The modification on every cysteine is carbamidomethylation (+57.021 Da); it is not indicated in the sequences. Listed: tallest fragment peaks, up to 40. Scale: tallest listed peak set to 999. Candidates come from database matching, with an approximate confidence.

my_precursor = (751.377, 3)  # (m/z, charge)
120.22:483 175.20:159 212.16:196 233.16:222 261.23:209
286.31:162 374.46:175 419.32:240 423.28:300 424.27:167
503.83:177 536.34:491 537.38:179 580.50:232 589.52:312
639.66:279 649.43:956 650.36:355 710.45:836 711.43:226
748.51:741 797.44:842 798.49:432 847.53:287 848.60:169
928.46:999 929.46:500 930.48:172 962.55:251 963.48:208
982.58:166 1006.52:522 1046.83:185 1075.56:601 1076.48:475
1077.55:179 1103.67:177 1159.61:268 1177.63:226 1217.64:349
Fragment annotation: y7 928.46; b6 649.43; y6 797.44; y5 710.45; b7 748.51; y8 1075.56; y7+i 929.46; b5 536.34; imm(F) 120.22; y8+i 1076.48; y6+i 798.49; b6+i 650.36; b11²⁺ 589.52; b4 423.28; b8 847.53; b11-H2O or y9-NH3 1159.61; b9 962.55; b11-H2O²⁺ or y9-NH3²⁺ 580.50; b11 1177.63; y5+i 711.43; b4²⁺ 212.16; b5+i 537.38; b8+i 848.60; y1 175.20
Proposed peptides:
1. HGDIILVVDNTFMSPYFQR	almost certain, 99%
Chemical formula: C103H154N26O29S; Calculated mass: 2251.1096 Da; Taxon: Homo sapiens

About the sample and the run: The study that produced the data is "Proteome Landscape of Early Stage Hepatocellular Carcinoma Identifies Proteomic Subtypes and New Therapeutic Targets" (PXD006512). Material from Homo sapiens was analysed. The sample was digested using trypsin. MS/MS on Orbitrap Fusion, fragmentation by HCD. Fragment tolerance: 0.5 m/z.